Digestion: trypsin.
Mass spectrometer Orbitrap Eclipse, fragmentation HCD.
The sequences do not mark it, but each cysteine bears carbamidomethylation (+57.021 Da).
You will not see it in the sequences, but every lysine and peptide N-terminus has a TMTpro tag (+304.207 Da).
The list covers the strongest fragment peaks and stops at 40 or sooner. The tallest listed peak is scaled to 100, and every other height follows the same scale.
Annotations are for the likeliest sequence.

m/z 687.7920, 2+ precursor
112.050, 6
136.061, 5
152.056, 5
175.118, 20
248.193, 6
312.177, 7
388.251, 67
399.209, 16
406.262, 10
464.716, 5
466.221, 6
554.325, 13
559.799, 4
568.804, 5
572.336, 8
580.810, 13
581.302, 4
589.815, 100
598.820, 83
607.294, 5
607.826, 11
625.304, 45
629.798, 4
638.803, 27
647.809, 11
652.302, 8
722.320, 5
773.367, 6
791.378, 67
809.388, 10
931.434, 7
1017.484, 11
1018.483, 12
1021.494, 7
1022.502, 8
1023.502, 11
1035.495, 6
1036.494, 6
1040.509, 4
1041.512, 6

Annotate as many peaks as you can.
175.118 = y1 | 312.177 = y2 | 399.209 = y3 | 607.294 = y5-H2O | 625.304 = y5 | 638.803 = prec-H3PO4^2 | 652.302 = b3-H3PO4 | 791.378 = y7-H3PO4

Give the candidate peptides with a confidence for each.
T[+79.9663]PS[+79.9663]PESHR
Chance of being right: 99%

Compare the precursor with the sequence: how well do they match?
Theory gives m/z 687.7924; the error is then -0.6 ppm.

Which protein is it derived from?
Microtubule-associated protein 1S (MAP1S, Q66K74), residues 638 to 645.